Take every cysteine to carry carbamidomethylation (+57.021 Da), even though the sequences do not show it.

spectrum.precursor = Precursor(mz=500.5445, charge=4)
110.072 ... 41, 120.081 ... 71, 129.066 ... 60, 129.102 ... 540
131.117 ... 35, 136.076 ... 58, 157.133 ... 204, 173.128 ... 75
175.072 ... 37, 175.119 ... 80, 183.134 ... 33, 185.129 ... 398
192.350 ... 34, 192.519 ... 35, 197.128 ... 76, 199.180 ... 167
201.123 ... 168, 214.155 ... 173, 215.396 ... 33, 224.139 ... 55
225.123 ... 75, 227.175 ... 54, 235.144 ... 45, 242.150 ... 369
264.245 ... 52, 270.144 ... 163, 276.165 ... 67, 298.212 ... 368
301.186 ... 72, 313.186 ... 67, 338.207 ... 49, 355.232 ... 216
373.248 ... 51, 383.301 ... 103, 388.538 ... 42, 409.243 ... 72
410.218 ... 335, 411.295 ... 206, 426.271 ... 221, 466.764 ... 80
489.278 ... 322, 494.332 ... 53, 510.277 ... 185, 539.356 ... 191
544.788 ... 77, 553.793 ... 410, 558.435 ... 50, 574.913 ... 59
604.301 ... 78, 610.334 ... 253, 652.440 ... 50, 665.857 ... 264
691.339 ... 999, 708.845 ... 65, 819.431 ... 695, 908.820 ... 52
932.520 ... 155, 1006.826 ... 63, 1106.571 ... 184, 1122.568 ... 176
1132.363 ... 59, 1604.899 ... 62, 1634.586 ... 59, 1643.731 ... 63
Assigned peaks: 175.12: y1 +R, 276.17: y2 +T, 489.28: y4 +NV, 604.30: y5 +D, 691.34: y6 +S, 819.43: y7 +K, 410.22: y7²⁺, 932.52: y8 +I, 466.76: y8²⁺, 510.28: y9²⁺ +S, 1106.57: y10 +S, 553.79: y10²⁺, 610.33: y11²⁺ +I, 185.13: b2 +LA, 298.21: b3 +L, 411.30: b4 +I, 539.36: b5 +Q, 652.44: b6 +L, 544.79: y10-H2O²⁺, 665.86: y12-NH3²⁺, 157.13: a2, 383.30: a4, 173.13: internal IS-CO, 175.07: internal SS, 199.18: internal LI-CO, 201.12: internal IS, 214.16: internal IQ-CO, 227.18: internal LI, 242.15: internal IQ, 355.23: internal LIQ, 426.27: internal ALIQ
Top candidate: LALIQLQISSIKSDNVTR
Reliability: almost certain, 99%
Other candidates: none close
Modifications: none
Monoisotopic mass: 1998.1473 Da
Error: +0.8 ppm
From protein: Omega-amidase NIT2 (NIT2, Q9NQR4)
Residues: 6-23
Precursor neutral mass: 1998.149 Da

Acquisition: The origin of the sample is Homo sapiens. Proteolysis was carried out with trypsin. Fragmentation used: HCD.